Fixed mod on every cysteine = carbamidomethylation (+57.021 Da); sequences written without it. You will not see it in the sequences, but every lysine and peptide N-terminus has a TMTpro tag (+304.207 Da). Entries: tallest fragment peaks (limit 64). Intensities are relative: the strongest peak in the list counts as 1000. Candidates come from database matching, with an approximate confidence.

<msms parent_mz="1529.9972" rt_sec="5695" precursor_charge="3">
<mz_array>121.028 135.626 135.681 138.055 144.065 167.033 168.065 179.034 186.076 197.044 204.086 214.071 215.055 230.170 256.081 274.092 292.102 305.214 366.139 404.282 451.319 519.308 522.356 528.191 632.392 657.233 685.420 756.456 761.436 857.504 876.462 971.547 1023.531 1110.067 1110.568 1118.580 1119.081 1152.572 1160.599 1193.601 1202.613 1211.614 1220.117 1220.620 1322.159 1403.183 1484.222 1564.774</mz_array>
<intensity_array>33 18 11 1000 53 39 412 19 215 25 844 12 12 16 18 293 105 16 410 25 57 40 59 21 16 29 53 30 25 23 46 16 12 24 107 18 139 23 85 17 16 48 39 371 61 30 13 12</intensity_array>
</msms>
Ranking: {"VDLEDFENNTAYAK with an N-glycan of about 2351 Da, composition not settled": "probable"}
Explained peaks: 138.055 oxonium HexNAc fragment | 144.065 oxonium HexNAc fragment | 168.065 oxonium HexNAc-2H2O | 186.076 oxonium HexNAc-H2O | 204.086 oxonium HexNAc | 305.214 tag ion | 366.139 oxonium HexHexNAc | 404.282 b1 | 451.319 y1 | 519.308 b2 | 522.356 y2 | 528.191 oxonium Hex2HexNAc | 632.392 b3 | 685.420 y3 | 756.456 y4 | 761.436 b4 | 857.504 y5 | 876.462 b5 | 971.547 y6 | 1023.531 b6 | 1119.081 Y0++ | 1152.572 b7 | 1220.620 Y1++ | 1322.159 Y2++ | 1403.183 Y3++ | 1484.222 Y4++

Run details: Sample species: Homo sapiens. Digestion: trypsin. MS instrument: Orbitrap Exploris 480 | fragmentation: HCD.